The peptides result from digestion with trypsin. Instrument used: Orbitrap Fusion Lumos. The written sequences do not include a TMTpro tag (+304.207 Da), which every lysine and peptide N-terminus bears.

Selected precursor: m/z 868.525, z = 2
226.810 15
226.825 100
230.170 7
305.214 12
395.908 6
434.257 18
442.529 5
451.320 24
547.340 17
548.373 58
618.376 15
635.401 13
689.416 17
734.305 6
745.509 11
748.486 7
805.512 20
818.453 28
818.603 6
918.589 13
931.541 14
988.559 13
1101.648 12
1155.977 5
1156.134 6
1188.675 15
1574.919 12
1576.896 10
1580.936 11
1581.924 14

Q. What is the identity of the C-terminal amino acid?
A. K = lysine.

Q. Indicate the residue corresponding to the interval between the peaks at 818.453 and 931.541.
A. Taking the difference yields 113.088, in agreement with leucine or isoleucine (L/I), residue mass 113.084.

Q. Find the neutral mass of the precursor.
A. 1735.035 Da, which is the difference m/z − 1.00728 multiplied by 2.

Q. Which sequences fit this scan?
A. EIAAELGLSPK
Probability correct: 99%

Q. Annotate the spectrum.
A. {"intact tag": 305.21, "b1": 434.26, "y1": 451.32, "b2": 547.34, "y2": 548.37, "b3": 618.38, "y3": 635.40, "b4": 689.42, "y4": 748.49, "y5": 805.51, "b5": 818.45, "y6": 918.59, "b6": 931.54, "b7": 988.56, "b8": 1101.65, "b9": 1188.68}